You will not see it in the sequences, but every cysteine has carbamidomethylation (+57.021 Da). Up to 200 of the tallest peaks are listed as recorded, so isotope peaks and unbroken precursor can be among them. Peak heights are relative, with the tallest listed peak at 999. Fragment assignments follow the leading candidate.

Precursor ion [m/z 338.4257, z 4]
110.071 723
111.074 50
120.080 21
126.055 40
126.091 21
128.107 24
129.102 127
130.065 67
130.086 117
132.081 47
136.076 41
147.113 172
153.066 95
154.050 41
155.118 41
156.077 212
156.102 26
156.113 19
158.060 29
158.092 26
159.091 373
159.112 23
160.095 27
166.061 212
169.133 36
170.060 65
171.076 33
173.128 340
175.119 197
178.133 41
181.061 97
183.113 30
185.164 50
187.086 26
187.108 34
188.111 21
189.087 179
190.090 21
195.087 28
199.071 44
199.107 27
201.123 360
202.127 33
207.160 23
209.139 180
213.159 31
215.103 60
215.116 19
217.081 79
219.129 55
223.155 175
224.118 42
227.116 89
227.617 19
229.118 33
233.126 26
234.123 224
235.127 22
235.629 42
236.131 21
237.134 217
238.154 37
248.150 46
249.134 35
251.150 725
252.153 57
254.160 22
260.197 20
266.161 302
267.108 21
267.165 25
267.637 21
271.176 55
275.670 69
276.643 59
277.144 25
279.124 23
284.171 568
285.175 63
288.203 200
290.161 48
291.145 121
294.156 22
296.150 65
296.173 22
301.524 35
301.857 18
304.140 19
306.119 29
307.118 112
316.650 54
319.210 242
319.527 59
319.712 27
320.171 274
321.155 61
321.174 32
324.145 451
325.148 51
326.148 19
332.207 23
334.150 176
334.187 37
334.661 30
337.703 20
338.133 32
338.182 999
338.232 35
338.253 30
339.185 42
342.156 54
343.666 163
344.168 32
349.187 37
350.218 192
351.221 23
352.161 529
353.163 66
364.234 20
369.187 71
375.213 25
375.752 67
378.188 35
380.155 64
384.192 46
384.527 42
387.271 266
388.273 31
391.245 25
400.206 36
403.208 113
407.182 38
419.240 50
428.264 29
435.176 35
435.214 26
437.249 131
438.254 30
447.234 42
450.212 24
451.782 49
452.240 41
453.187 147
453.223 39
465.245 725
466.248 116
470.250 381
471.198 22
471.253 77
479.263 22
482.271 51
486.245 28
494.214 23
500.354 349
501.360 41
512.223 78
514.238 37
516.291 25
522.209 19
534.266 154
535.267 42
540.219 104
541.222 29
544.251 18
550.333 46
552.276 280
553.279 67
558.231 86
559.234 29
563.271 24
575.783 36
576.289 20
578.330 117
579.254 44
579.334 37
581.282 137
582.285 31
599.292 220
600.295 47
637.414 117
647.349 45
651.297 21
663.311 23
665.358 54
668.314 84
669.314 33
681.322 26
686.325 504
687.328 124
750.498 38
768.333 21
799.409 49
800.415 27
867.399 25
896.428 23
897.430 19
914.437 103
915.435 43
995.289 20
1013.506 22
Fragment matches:
| m/z | ion |
|---|---|
| 147.113 | y1 +K |
| 284.171 | y2 +H |
| 470.250 | y3 +W |
| 235.629 | y3²⁺ |
| 599.292 | y4 +E |
| 686.325 | y5 +S |
| 343.666 | y5²⁺ |
| 799.409 | y6 +I |
| 400.206 | y6²⁺ |
| 914.437 | y7 +D |
| 1013.506 | y8 +V |
| 575.783 | y9²⁺ +H |
| 384.192 | y9³⁺ |
| 201.123 | b2 +SL |
| 437.249 | b4 +HV |
| 219.129 | b4²⁺ |
| 552.276 | b5 +D |
| 276.643 | b5²⁺ |
| 665.358 | b6 +I |
| 534.266 | b9²⁺ +SEW |
| 129.102 | y1-H2O |
| 130.086 | y1-NH3 |
| 266.161 | y2-H2O |
| 452.240 | y3-H2O |
| 453.223 | y3-NH3 |
| 227.116 | y3-NH3²⁺ |
| 581.282 | y4-H2O |
| 291.145 | y4-H2O²⁺ |
| 668.314 | y5-H2O |
| 334.661 | y5-H2O²⁺ |
| 896.428 | y7-H2O |
| 183.113 | b2-H2O |
| 320.171 | b3-H2O |
| 419.240 | b4-H2O |
| 267.637 | b5-H2O²⁺ |
| 647.349 | b6-H2O |
| 173.128 | a2 |
| 350.218 | int LHV |
| 352.161 | int HVD |
| 435.176 | int EWH-H2O |
| 453.187 | int EWH |
| 465.245 | int LHVD |
| 540.219 | int SEWH |
| 110.071 | immonium H |
| 159.091 | immonium W |
| 111.074 | immonium H M+1 |
| 160.095 | immonium W M+1 |
| 202.127 | b2 M+1 |
| 227.617 | y3-NH3²⁺ M+1 |
| 236.131 | y3²⁺ M+1 |
| 267.165 | y2-H2O M+1 |
| 277.144 | b5²⁺ M+1 |
| 285.175 | y2 M+1 |
| 321.174 | b3-H2O M+1 |
| 344.168 | y5²⁺ M+1 |
| 351.221 | int LHV M+1 |
| 353.163 | int HVD M+1 |
| 384.527 | y9³⁺ M+1 |
| 438.254 | b4 M+1 |
| 466.248 | int LHVD M+1 |
| 471.253 | y3 M+1 |
| 541.222 | int SEWH M+1 |
| 553.279 | b5 M+1 |
| 576.289 | y9²⁺ M+1 |
| 582.285 | y4-H2O M+1 |
| 600.295 | y4 M+1 |
| 669.314 | y5-H2O M+1 |
| 687.328 | y5 M+1 |
| 800.415 | y6 M+1 |
| 897.430 | y7-H2O M+1 |
| 915.435 | y7 M+1 |
Peptide call: SLHVDISEWHK (very high, 99%)
Mods: none
Monoisotopic mass: 1349.6728 Da
From protein: Dihydropyrimidinase-related protein 2 (DPYSL2, Q16555)
Neutral mass: 1349.674 Da
Order not shown by the fragments: S1-L2

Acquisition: The biological source of the sample is Homo sapiens. Sample conditions: clinical group: histologically normal; time: adult; material: frontal cortex; extract: basic reversed-phase peptide fractionation; method: basic reversed-phase fractionation, LTQ Orbitrap Elite; fraction: 13. The experiment used HCD for fragmentation.